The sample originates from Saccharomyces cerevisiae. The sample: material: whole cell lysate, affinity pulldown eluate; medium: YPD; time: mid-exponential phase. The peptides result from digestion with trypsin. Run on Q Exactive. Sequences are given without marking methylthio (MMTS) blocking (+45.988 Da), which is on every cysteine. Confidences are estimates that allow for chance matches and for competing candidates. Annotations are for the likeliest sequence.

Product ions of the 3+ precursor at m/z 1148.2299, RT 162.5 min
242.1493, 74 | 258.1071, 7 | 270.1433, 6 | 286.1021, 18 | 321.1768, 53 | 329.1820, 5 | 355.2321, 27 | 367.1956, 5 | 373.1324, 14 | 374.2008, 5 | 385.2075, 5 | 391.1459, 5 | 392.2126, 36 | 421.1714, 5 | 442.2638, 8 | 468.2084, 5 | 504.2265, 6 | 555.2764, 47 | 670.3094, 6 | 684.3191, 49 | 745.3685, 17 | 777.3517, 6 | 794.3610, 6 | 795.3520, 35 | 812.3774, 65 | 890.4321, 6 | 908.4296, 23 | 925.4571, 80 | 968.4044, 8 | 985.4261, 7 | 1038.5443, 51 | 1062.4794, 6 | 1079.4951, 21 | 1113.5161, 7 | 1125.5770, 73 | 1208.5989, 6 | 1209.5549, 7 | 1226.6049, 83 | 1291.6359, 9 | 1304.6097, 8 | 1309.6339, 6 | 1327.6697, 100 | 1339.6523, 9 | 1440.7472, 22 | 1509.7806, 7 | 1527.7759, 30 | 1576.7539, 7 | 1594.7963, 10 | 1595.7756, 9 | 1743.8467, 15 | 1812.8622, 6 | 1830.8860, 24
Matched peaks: y(12) 1327.6697 | y(11) 1226.6049 | y(8) 925.4571 | b(2) 242.1493 | y(10) 1125.5770 | y(7) 812.3774 | y(3) 321.1768 | y(9) 1038.5443 | y(6) 684.3191 | y(5) 555.2764 | y(4) 392.2126 | y(7)-NH3 795.3520 | y(14) 1527.7759 | b(3) 355.2321 | y(17) 1830.8860 | b(8) 908.4296 | y(13) 1440.7472 | b(10) 1079.4951 | b(7) 745.3685 | y(16) 1743.8467 | b(12) 1339.6523 | b(15)-NH3 1595.7756 | b(4) 442.2638 | y(14)-H2O 1509.7806 | b(11)-NH3 1209.5549 | QE internal 258.1071 | y(11)-H2O 1208.5989 | b(10)-NH3 1062.4794 | b(8)-H2O 890.4321 | y(17)-H2O 1812.8622 | y(7)-H2O 794.3610 | SSTD internal 391.1459 | QLS internal 329.1820 | y(4)-H2O 374.2008 | QEY internal 421.1714
Best match: LQLSSTDYGNFLSSVSSESLTTSLIQEYASSK
Posterior probability: 99%
Other contenders: none close
PTMs: none; Chemical formula: C149H236N36O57; Calculated monoisotopic mass: 3441.6675 Da; Mass error: +0.1 ppm; Explained intensity: 88%; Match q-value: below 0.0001; Protein: V-type proton ATPase subunit d (VMA6, P32366); Location: 44-75; Precursor neutral mass: 3441.668 Da; Order not shown by the fragments: L1-Q2, S5-D7, G9-N10, F11-L12, S13-V15, S17-E18, S30-K32